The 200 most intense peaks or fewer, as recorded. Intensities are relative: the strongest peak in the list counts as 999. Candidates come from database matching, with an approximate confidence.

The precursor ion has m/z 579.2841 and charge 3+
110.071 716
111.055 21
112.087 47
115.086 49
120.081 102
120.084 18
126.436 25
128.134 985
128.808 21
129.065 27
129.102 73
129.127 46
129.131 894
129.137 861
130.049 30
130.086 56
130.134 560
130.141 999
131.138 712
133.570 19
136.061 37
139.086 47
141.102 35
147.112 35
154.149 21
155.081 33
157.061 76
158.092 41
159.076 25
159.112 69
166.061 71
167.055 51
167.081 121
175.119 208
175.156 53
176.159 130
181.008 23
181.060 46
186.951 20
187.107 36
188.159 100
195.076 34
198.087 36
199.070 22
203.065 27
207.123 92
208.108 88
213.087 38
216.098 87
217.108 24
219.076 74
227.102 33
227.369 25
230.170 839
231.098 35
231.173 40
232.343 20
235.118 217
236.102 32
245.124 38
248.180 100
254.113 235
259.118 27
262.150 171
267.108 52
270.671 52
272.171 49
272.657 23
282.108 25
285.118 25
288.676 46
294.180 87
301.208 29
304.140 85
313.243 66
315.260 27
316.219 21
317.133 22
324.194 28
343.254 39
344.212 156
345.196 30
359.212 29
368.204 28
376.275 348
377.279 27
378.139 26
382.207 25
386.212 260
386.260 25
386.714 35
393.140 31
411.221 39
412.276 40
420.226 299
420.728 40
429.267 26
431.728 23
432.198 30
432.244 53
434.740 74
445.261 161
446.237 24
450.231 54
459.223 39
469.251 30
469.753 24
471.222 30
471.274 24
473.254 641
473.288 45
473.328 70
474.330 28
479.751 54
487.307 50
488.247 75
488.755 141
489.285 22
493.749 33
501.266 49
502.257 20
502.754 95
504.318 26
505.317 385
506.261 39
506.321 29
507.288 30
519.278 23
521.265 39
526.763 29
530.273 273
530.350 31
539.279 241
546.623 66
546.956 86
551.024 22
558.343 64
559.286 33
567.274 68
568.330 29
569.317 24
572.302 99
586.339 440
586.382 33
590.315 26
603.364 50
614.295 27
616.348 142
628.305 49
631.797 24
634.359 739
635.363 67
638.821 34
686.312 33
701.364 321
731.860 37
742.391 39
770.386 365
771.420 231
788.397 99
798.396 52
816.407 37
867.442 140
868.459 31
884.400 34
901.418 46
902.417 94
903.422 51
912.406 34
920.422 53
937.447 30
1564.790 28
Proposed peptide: (+229.16)-NELDS(+79.97)PHEEK(+229.16)
Est. probability: 99%
Close rivals: none found
Precursor error: +4.2 ppm
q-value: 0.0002
Protein's organism: Homo sapiens
Observed mass: 1734.830 Da
Fragment ions: 376.275: y1 | 505.317: y2 | 634.359: y3 | 771.420: y4 | 386.212: y4^2 | 434.740: y5^2 | 344.212: b1 | 473.254: b2 | 586.339: b3 | 701.364: b4 | 487.307: y2-H2O | 616.348: y3-H2O | 469.251: y6-H3PO4^2 | 526.763: y7-H3PO4^2 | 568.330: b3-H2O | 569.317: b3-NH3 | 770.386: b5-H3PO4 | 867.442: b6-H3PO4 | 502.754: b7-H3PO4^2 | 567.274: b8-H3PO4^2 | 631.797: b9-H3PO4^2 | 316.219: a1 | 445.261: a2 | 558.343: a3 | 546.623: parent-H3PO4^3 | 207.123: int. PH-CO | 235.118: int. PH | 267.108: int. HE | 110.071: imm H | 230.170: cleaved tag | 128.134: reporter ion | 129.127: reporter ion | 129.131: reporter ion | 129.137: reporter ion | 130.134: reporter ion | 130.141: reporter ion | 131.138: reporter ion | 231.173: cleaved tag isotope | 377.279: y1 isotope | 386.714: y4^2 isotope | 469.753: y6-H3PO4^2 isotope | 506.321: y2 isotope | 546.956: parent-H3PO4^3 isotope | 635.363: y3 isotope

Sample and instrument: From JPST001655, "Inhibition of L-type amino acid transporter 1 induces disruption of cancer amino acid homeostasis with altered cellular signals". Sample source (organism): Homo sapiens. Experimental condition: material: biliary tract cancer cells; strain: KKU-100; time: 30 min; extract: Fe(III)-IMAC phosphopeptide enrichment. Digest: trypsin. MS instrument: Q Exactive.